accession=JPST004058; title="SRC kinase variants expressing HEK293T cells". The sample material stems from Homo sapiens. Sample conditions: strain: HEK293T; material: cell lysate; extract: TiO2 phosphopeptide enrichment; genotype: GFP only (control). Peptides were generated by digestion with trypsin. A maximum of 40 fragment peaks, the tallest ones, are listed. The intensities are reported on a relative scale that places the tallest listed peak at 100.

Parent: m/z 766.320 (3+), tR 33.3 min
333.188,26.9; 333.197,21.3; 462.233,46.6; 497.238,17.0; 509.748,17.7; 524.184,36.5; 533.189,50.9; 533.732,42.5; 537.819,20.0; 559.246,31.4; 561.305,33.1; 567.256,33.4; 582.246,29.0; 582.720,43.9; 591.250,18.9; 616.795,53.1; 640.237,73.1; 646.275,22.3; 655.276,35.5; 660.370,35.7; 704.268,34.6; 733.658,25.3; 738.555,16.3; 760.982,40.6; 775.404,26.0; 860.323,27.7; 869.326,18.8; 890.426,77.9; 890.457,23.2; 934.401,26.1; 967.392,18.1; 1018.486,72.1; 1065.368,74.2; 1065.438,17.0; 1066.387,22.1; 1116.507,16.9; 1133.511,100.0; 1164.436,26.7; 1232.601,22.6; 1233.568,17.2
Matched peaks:
333.19,y2
462.23,y3
561.31,y4
660.37,y5
775.40,y6
890.43,y7
1018.49,y8
509.75,y8^2
1133.51,y9
567.26,y9^2
1232.60,y10
616.80,y10^2
1065.37,b9
533.19,b9^2
1164.44,b10
582.72,b10^2
640.24,b11^2
704.27,b12^2
967.39,b9-98
524.18,b9-18^2
533.73,b10-98^2
591.25,b11-98^2
655.28,b12-98^2
860.32,b15-17^2
733.66,p-98^3
Candidates, best first:
- LMHNAS[Phospho]DSEVDQDDVVEWK	90%
- LMHNASDS[Phospho]EVDQDDVVEWK	10%
Too few site-determining ions to place the modification firmly.
Molecular formula: C93H142N25O39PS
Monoisotopic mass: 2295.9355 Da
Share of listed intensity explained: 76%
Bond coverage: 9 of 18
Protein: Activity-dependent neuroprotector homeobox protein (ADNP, Q9H2P0)
Location: 948-966
Order not shown by the fragments: L1-E9, W18-K19